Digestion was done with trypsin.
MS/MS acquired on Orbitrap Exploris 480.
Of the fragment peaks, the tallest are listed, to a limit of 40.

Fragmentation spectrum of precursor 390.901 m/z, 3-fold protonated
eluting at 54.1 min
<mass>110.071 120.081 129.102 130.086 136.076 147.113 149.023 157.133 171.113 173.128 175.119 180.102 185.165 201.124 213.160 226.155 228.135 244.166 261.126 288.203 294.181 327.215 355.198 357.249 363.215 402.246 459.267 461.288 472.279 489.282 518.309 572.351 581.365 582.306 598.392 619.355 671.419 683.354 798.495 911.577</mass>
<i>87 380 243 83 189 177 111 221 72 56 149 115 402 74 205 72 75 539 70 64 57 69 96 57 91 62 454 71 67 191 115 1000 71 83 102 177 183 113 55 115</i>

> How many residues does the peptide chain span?
10 residues.

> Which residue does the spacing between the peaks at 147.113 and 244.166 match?
The gap comes to 97.053. The residue that fits is proline (P), residue mass 97.053.

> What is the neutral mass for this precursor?
Computed: 1169.681 Da. Method: (m/z − 1.00728) × 3.

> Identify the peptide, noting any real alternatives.
KVNFPIVEPK
ID confidence: 99%
Alternative assignments: -

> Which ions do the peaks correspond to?
244.17 y2, 120.08 immonium F, 129.10 y1-H2O, 489.28 b4, 147.11 y1, 355.20 y3-H2O, 130.09 y1-NH3, 226.16 y2-H2O, 461.29 a4, 472.28 y4, 798.50 b7

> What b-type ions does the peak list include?
b4 and b7.

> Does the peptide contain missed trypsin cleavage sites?
missed=1; after K1.

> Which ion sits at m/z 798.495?
Peak m/z 798.495 -> b7: the first 7 residues (KVNFPIV), charge 1+.

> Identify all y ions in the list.
y1, y2 and y4.